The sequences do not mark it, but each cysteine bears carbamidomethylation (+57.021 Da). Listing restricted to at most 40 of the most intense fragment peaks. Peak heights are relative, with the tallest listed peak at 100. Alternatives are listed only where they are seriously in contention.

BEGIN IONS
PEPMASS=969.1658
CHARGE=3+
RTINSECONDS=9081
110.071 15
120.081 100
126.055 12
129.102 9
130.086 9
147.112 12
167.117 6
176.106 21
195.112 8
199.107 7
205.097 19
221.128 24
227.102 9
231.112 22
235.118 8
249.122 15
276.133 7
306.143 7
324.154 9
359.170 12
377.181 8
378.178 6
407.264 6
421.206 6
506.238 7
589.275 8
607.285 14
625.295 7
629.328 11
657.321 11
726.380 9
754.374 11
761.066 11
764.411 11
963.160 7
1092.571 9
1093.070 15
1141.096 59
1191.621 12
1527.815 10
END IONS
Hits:
  FTFGATPPPEYGLPPHAEIDFTLFLK, 90%
Modified residues: none; Elemental formula: C142H201N29O37; Monoisotopic mass: 2904.4738 Da; Share of listed intensity explained: 83%; Bonds covered: 7 of 25; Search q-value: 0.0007; Observed mass: 2904.476 Da; Stretches of unproven order: F1-T2, F3-A5, P8-L13, P14-L23, F24-L25
Ions assigned:
y1 +K: 147.112
y3 +FL: 407.264
y13: 1527.815
y13^2: 764.411
y19^2: 1092.571
y20^2 +P: 1141.096
y21^2 +T: 1191.621
b2 +FT: 249.122
b6: 625.295
y1-18: 129.102
y1-17: 130.086
b2-18: 231.112
b3-18: 378.178
b5-18: 506.238
b6-18: 607.285
a2: 221.128
precursor-18^3: 963.160
int PP-28: 167.117
int PP: 195.112
int TP: 199.107
int FG: 205.097
int PE: 227.102
int PH: 235.118
int FGA: 276.133
int TFG: 306.143
int PPE: 324.154
int TFGA: 377.181
int PPPE: 421.206
int PPEYGL: 657.321
imm H: 110.071
imm F: 120.081
y19^2 isotope: 1093.070

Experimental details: The sample originates from Brugia malayi. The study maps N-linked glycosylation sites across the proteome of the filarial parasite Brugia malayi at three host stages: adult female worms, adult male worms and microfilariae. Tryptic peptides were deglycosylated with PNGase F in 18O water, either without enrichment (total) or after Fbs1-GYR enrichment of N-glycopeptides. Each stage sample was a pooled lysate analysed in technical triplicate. The sample: material: microfilariae; time: microfilariae; treatment: PNGase F deglycosylation in 18O water; extract: total tryptic peptides (no enrichment). The peptides come from proteins digested with trypsin. Instrument used: Q Exactive. Fragmentation used: HCD.